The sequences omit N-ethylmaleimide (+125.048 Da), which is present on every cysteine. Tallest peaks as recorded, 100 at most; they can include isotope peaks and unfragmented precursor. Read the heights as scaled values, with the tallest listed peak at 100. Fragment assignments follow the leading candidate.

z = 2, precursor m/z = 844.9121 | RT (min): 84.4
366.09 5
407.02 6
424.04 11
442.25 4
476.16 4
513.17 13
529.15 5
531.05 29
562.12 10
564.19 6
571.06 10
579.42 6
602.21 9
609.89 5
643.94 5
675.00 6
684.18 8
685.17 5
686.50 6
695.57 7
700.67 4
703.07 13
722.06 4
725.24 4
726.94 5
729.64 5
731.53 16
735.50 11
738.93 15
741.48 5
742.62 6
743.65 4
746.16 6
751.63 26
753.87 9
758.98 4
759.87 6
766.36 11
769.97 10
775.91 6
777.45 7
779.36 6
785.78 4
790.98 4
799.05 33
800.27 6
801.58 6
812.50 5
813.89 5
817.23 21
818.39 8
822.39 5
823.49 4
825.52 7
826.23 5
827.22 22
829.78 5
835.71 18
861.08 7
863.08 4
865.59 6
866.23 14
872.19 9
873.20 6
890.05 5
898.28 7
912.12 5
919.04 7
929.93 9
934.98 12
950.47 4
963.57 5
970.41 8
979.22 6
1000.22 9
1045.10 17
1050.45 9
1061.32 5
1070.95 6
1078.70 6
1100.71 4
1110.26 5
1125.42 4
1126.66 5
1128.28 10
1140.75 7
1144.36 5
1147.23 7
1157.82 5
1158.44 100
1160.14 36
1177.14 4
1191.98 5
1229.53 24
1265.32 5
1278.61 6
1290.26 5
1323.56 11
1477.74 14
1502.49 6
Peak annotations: y9 at 1158.44; y6 at 799.05; b6 at 531.05; y13²⁺ at 751.63; y10 at 1229.53; precursor-H2O²⁺ at 835.71; b6-H2O at 513.17; y3 at 424.04; y4 at 571.06; b9-H2O at 872.19; y5 at 684.18; y7 at 898.28; y3-NH3 at 407.02; b9-H2O+i at 873.20; y13 at 1502.49; y8 at 1061.32
Peptide matches:
1. SVGSEAPYVDLFYNK [0.99]
Modified residues: none
Chemical formula: C78H113N17O25
Monoisotopic mass: 1687.8094 Da
Error: +0.2 ppm
Explained intensity: 33%
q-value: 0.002
Observed mass: 1687.810 Da

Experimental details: enzyme=trypsin. Fragment spectra were generated by CID and measured on Orbitrap Fusion Lumos. Fragment masses are of low resolution, good to about 0.5 m/z.